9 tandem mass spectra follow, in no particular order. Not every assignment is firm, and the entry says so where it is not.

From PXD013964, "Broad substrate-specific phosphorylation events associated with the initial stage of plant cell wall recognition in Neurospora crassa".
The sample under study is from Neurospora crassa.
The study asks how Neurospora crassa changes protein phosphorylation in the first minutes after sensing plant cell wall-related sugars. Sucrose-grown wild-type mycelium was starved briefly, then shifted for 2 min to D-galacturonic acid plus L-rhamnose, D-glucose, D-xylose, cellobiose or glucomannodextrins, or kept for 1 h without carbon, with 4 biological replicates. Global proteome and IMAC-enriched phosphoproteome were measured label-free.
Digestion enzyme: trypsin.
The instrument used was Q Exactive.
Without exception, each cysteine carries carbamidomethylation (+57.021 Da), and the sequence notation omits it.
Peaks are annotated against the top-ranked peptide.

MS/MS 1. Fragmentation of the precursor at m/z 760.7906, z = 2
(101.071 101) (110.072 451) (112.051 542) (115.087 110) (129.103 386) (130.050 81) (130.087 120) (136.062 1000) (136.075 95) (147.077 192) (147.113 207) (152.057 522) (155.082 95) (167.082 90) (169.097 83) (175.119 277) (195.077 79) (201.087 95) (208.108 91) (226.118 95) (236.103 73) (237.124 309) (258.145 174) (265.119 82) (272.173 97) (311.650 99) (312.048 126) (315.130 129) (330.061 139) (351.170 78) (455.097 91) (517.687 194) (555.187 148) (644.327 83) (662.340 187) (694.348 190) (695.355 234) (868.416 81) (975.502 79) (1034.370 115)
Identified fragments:
147.113 y1
662.340 y6
555.187 b4
129.103 y1-18
130.087 y1-17
258.145 y2-18
644.327 y6-18
868.416 y8-98
1034.370 b9-98
517.687 b9-98^2
110.072 Imm-H
Potential peptides:
* [Acetyl]-MEHDHS[Phospho]ASDIEK: about even
* [Acetyl]-MEHDHSAS[Phospho]DIEK: less likely

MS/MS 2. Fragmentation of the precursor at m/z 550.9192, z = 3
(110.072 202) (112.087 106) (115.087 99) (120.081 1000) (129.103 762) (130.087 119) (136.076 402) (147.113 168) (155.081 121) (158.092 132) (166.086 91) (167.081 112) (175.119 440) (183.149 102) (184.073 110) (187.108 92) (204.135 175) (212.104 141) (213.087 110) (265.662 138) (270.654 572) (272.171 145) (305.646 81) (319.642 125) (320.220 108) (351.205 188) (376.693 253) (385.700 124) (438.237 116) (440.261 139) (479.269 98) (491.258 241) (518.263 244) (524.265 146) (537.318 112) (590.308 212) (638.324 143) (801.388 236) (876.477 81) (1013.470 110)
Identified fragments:
175.119 y1
491.258 y5
638.324 y6
801.388 y7
1013.470 y9
319.642 b5^2
158.092 y1-17
270.654 b5-98^2
376.693 b7-98^2
518.263 p-98^3
213.087 internal PD
112.087 Imm-R-17
120.081 Imm-F
136.076 Imm-Y
Potential peptides:
* SGRRT[Phospho]PDYFGSTAR: more likely than not
* S[Phospho]GRRTPDYFGSTAR: less likely

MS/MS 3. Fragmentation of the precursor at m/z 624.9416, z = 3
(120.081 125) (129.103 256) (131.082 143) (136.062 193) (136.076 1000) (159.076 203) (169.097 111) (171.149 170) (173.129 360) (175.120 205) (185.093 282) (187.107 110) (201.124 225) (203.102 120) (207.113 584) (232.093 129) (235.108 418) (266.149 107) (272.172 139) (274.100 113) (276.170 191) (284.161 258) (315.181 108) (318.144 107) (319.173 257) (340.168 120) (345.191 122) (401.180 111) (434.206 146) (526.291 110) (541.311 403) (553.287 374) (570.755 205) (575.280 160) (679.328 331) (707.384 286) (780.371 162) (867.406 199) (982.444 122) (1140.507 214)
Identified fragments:
175.120 y1
319.173 y3
553.287 y5
235.108 b2
679.328 y7-98
340.168 y7-98^2
780.371 y8-98
867.406 y9-98
434.206 y9-98^2
982.444 y10-98
1140.507 y12-98
570.755 y12-98^2
318.144 b3-18
207.113 a2
131.082 internal SA-28
159.076 internal SA
169.097 internal VS-18
173.129 internal TV-28
185.093 internal TT-18
187.107 internal VS
201.124 internal TV
203.102 internal TT
136.076 Imm-Y
Potential peptides:
* YATTVVSADSTGS[Phospho]PHGSR: almost certain

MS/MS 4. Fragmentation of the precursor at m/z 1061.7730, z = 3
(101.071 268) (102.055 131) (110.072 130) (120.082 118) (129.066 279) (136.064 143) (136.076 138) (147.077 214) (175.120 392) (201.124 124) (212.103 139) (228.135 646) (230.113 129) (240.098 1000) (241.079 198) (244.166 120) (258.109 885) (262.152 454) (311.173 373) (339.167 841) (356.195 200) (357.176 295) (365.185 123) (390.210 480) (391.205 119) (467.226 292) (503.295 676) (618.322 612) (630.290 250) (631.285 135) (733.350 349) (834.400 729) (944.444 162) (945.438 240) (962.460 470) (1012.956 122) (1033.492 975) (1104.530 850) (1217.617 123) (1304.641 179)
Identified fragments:
175.120 y1
262.152 y2
390.210 y3
503.295 y4
618.322 y5
733.350 y6
834.400 y7
962.460 y8
1033.492 y9
1104.530 y10
1217.617 y11
1304.641 y12
258.109 b2
357.176 b3
944.444 y8-18
945.438 y8-17
240.098 b2-18
241.079 b2-17
339.167 b3-18
467.226 b4-18
630.290 b5-18
102.055 a1
230.113 a2
201.124 internal SL
228.135 internal QV
356.195 internal QVQ
101.071 Imm-Q
136.076 Imm-Y
Potential peptides:
* EQVQYEEDDAES[Phospho]TQM[Oxidation]SLAAQTDDIQSR: about even
* EQVQYEEDDAEST[Phospho]QM[Oxidation]SLAAQTDDIQSR: less likely
* EQVQYEEDDAESTQM[Oxidation]S[Phospho]LAAQTDDIQSR: less likely

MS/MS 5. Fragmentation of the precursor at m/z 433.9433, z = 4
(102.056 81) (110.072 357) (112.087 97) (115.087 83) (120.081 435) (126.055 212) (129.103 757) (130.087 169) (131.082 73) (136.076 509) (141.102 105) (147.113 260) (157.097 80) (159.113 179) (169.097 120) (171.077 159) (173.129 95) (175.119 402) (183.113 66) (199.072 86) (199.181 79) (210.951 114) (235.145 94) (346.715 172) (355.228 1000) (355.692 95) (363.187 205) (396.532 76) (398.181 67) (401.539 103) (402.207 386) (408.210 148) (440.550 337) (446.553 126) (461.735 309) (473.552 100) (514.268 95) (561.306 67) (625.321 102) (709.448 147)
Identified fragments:
175.119 y1
355.692 y5^2
461.735 y7^2
408.210 y10^3
446.553 y11^3
199.072 b2-98
102.056 a1
110.072 Imm-H
112.087 Imm-R-17
Potential peptides:
* ES[Phospho]VDGRSPDRNHQR: about even
* ESVDGRS[Phospho]PDRNHQR: less likely

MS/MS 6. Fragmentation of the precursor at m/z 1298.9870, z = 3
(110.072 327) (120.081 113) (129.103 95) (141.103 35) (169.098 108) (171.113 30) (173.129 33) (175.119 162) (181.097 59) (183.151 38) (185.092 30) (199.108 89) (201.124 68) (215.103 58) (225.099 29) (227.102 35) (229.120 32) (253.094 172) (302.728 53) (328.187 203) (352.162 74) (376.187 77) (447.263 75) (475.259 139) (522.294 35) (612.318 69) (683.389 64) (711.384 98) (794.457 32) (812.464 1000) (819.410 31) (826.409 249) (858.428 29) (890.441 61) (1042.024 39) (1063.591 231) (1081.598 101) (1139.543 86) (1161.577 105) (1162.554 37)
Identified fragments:
175.119 y1
812.464 y8
1161.577 y11
215.103 b2
328.187 b3
475.259 b4
711.384 b6
826.409 b7
1139.543 b10
858.428 b16^2
794.457 y8-18
1063.591 y11-98
447.263 a4
683.389 a6
141.103 internal PA-28
169.098 internal PA
171.113 internal PT-28
173.129 internal IS-28
181.097 internal PT-18
185.092 internal PS
199.108 internal PT
201.124 internal IS
225.099 internal SH
227.102 internal EP
229.120 internal DL
253.094 internal HD
352.162 internal VHD
376.187 internal DLF
110.072 Imm-H
120.081 Imm-F
Potential peptides:
* VDLFVHDPSEPAISHAPTPAPVIETIPAT[Phospho]PPASSVVR: more likely than not

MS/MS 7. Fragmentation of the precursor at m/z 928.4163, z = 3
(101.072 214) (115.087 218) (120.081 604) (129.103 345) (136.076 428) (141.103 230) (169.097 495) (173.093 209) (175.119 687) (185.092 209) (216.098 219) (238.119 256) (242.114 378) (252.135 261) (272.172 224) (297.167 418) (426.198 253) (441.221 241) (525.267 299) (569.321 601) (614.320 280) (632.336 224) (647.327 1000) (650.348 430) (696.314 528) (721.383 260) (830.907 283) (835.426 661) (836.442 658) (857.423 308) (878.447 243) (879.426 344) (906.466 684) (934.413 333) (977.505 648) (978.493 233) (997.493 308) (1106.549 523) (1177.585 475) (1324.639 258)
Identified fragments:
175.119 y1
650.348 y6
721.383 y7
835.426 y8
906.466 y9
977.505 y10
1106.549 y11
1177.585 y12
1324.639 y13
426.198 b8^2
632.336 y6-18
441.221 b5-98
569.321 b6-98
934.413 b9-98
141.103 internal PA-28
169.097 internal PA
173.093 internal AT
185.092 internal PS
120.081 Imm-F
Potential peptides:
* S[Phospho]GRASKPST[Phospho]PATGTFAEAANATTTTAR: less likely
* SGRAS[Phospho]KPST[Phospho]PATGTFAEAANATTTTAR: less likely
* S[Phospho]GRASKPS[Phospho]TPATGTFAEAANATTTTAR: less likely
* SGRAS[Phospho]KPS[Phospho]TPATGTFAEAANATTTTAR: less likely

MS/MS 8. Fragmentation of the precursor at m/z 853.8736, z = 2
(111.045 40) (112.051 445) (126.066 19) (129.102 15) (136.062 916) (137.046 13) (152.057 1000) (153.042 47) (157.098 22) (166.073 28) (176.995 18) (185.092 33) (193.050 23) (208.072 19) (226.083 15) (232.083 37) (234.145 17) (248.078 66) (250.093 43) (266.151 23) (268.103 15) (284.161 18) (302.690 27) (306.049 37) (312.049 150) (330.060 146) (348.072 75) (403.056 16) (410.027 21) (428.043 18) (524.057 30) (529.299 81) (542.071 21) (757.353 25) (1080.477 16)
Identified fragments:
234.145 y2
529.299 y5
185.092 b2
284.161 b3
129.102 y1-18
266.151 b3-18
1080.477 b12-98
157.098 a2
Potential peptides:
* SPVSSSGGHNTS[Phospho]PPTSK: about even
* SPVSSSGGHNT[Phospho]SPPTSK: less likely
* SPVS[Phospho]SSGGHNTSPPTSK: less likely
* SPVSSS[Phospho]GGHNTSPPTSK: less likely

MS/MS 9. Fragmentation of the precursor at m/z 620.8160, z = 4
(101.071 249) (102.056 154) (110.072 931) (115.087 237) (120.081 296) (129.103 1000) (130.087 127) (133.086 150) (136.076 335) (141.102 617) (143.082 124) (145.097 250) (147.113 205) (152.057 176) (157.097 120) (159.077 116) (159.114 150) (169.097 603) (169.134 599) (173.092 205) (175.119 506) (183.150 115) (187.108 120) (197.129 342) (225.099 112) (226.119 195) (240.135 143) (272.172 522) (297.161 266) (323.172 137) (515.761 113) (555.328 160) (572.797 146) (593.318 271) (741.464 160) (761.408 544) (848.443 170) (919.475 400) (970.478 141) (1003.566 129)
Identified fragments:
175.119 y1
593.318 y5
297.161 y5^2
761.408 y7
848.443 y8
169.097 b2
141.102 a2
240.135 internal PAA
110.072 Imm-H
Potential peptides:
* APVSAS[Phospho]PLLPRSPAAHSPAPPHSR: less likely
* APVSASPLLPRS[Phospho]PAAHSPAPPHSR: less likely
* APVS[Phospho]ASPLLPRSPAAHSPAPPHSR: less likely